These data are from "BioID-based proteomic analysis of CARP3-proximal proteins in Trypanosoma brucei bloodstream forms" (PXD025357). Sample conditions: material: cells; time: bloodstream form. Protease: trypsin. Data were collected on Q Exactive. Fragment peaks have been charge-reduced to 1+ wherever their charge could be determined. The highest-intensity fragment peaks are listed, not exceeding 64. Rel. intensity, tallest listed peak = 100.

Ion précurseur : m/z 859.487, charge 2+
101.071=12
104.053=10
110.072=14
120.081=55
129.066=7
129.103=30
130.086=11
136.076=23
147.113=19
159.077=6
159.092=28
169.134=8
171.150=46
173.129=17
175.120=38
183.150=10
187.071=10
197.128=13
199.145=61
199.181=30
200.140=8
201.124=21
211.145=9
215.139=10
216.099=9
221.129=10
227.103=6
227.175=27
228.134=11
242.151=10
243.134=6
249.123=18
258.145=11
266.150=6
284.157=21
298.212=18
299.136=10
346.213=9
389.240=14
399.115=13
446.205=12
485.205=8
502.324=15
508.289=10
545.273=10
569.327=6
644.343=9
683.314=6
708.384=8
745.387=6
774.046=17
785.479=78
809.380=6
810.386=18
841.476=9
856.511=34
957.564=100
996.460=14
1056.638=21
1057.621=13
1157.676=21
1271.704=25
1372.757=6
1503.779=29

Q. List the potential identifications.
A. VVFTNTVTAPSVLLEK
P(correct): 0.99
Other candidates: none close

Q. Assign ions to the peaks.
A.
147.113,y1
389.240,y3
502.324,y4
785.479,y7
856.511,y8
957.564,y9
1056.638,y10
1157.676,y11
1372.757,y13
199.145,b2
346.213,b3
129.103,y1-H2O
130.086,y1-NH3
258.145,y2-H2O
644.343,b6-H2O
171.150,a2
173.129,int(TV-CO)
199.181,int(LL-CO)
201.124,int(TV)
215.139,int(LE-CO)
216.099,int(TN)
221.129,int(FT-CO)
227.175,int(LL)
243.134,int(LE)
249.123,int(FT)
120.081,Imm-F

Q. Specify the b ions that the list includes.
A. b2 and b3.